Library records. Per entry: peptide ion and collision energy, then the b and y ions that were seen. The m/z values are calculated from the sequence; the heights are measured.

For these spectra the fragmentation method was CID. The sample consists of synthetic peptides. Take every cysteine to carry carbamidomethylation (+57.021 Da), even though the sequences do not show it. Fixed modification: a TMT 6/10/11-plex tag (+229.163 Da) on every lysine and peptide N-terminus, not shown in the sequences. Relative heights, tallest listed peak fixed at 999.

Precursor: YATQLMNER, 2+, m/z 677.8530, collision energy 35
275.126;10(y4++) 304.162;50(y2)
393.234;500(b1) 418.204;90(y3)
464.271;370(b2) 481.740;10(y8++)
549.245;190(y4) 565.318;250(b3)
662.329;240(y5) 693.377;649(b4)
790.388;210(y6) 806.461;949(b5)
891.435;539(y7) 937.501;509(b6)
962.472;999(y8) 1051.544;270(b7)
1180.587;559(b8)

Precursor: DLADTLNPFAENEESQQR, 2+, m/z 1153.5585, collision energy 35
345.197;110(b1) 431.236;10(y3)
458.281;90(b2) 518.268;120(y4)
529.318;140(b3) 644.345;819(b4)
647.311;90(y5) 745.393;190(b5)
776.353;50(y6) 831.890;20(y14++)
858.477;250(b6) 890.396;230(y7)
972.520;779(b7) 1019.439;150(y8)
1069.573;50(b8) 1090.476;220(y9)
1216.641;100(b9) 1237.544;60(y10)
1287.678;100(b10) 1334.597;999(y11)
1416.721;100(b11) 1448.640;390(y12)
1530.764;20(b12) 1561.724;130(y13)
1659.806;50(b13) 1662.772;519(y14)
1777.799;100(y15) 1788.849;70(b14)
1848.836;80(y16) 1875.881;10(b15)
1961.920;80(y17)

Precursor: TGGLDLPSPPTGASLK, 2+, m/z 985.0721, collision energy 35
331.218;10(b1) 376.276;50(y1)
388.239;10(b2) 445.261;40(b3)
489.360;30(y2) 500.305;20(y8++)
558.345;60(b4) 576.392;80(y3)
647.429;20(y4) 673.372;999(b5)
704.450;50(y5) 786.456;400(b6)
805.498;20(y6) 883.509;30(b7)
902.551;50(y7) 970.541;140(b8)
999.604;390(y8) 1086.636;70(y9)
1183.688;509(y10) 1265.694;20(b11)
1296.772;420(y11) 1393.752;30(b13)
1411.799;40(y12) 1480.785;20(b14)
1593.869;30(b15) 1638.926;10(y15)

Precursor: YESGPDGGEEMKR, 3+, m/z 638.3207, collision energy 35
332.212;60(y3++) 393.234;40(b1)
396.734;120(y4++) 489.766;30(y6++)
518.276;859(y7++) 522.276;100(b2)
575.790;10(y8++) 609.308;50(b3)
624.316;70(y9++) 652.827;50(y10++)
663.417;20(y3) 666.330;80(b4)
696.343;170(y11++) 760.864;90(y12++)
763.382;10(b5) 792.460;10(y4)
869.922;110(b12++) 878.409;999(b6)
935.431;10(b7) 992.452;20(b8)
1035.545;30(y7) 1121.495;50(b9)
1250.537;20(b10)

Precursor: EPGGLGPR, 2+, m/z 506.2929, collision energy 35
175.119;50(y1) 272.172;20(y2)
329.193;20(y3) 359.213;579(b1)
442.277;10(y4) 456.266;20(b2)
499.299;50(y5) 513.287;20(b3)
556.320;20(y6) 570.308;90(b4)
653.373;999(y7) 683.393;270(b5)
740.414;300(b6) 837.467;40(b7)

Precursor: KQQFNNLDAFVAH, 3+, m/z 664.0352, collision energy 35
227.114;60(y2) 326.182;20(y3)
422.276;20(b3++) 495.810;20(b4++)
544.288;80(y5) 552.832;20(b5++)
587.428;20(b1) 609.853;70(b6++)
666.395;20(b7++) 715.487;40(b2)
723.909;410(b8++) 759.427;370(b9++)
832.962;929(b10++) 882.496;819(b11++)
918.014;999(b12++)